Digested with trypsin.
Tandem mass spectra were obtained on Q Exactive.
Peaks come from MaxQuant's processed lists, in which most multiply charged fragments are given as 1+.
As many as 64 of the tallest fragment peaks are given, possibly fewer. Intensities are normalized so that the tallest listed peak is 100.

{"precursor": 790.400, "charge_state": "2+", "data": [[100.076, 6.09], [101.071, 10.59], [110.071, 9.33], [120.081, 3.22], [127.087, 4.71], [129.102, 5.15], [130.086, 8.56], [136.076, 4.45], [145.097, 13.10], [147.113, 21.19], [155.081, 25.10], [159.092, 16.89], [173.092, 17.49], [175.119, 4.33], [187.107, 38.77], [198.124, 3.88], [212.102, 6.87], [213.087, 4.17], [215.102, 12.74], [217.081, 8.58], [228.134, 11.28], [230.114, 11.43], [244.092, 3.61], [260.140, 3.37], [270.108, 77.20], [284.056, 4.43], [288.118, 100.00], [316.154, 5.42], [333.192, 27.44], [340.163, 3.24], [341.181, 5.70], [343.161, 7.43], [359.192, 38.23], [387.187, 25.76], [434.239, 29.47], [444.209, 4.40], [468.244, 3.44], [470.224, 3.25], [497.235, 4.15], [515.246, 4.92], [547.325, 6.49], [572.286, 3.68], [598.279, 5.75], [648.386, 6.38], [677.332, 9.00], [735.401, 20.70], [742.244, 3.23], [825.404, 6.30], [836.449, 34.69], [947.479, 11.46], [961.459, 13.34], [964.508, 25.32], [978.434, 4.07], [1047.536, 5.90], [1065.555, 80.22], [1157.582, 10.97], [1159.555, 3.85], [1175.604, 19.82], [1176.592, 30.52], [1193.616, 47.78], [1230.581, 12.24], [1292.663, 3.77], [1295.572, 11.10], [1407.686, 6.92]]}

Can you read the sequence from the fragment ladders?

For the precursor at m/z 790.400 in charge state 2+, the neutral mass is 1578.785 Da.

Beginning at water plus a proton (19.018), read the y ions from the C-terminus:
y1 147.113: +128.095 = K
y2 333.192: +186.079 = W
y3 434.239: +101.047 = T
y4 547.325: +113.086 = L/I
y6 735.401: +188.076 = tentatively G + M, or S + T, order unknown
y7 836.449: +101.048 = T
y8 964.508: +128.059 = Q
y9 1065.555: +101.047 = T
y10 1193.616: +128.061 = Q
MH+ exceeds the last y ion by 386.18, corresponding to a gap, left open

b series read N-terminus first; origin at a proton (1.007):
b2 173.092: +172.085 = tentatively A + T, order unknown
b3 288.118: +115.026 = D
b4 387.187: +99.069 = V
b5 515.246: +128.059 = Q

Together the steps give <172.085>DVQTQT<188.076>LTWK, with each open stretch written as its mass. Each L may be isoleucine.

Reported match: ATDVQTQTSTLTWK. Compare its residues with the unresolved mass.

The gap of 172.085 is AT, calculated 172.085.
The gap of 188.076 is ST, calculated 188.080.
Total: 1578.789 Da calculated, 1578.785 Da from the precursor.

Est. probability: 0.99
Fragment matches: 288.12 b3, 1065.56 y9, 270.11 b3-18, 1193.62 y10, 187.11 internal DV-28, 359.19 a4, 836.45 y7, 1176.59 y10-17, 434.24 y3, 333.19 y2, 387.19 b4, 964.51 y8, 155.08 b2-18, 147.11 y1, 735.40 y6, 1175.60 y10-18, 173.09 b2, 159.09 immonium W, 145.10 a2, 215.10 internal DV, 1230.58 b12-17, 947.48 y8-17, 230.11 internal QT, 228.13 internal VQ, 101.07 immonium Q, 217.08 internal TD, 130.09 y1-17, 343.16 internal DVQ, 212.10 internal QT-18, 547.33 y4, 1047.54 y9-18, 598.28 b6-18, 129.10 y1-18, 515.25 b5, 444.21 internal TDVQ, 497.24 b5-18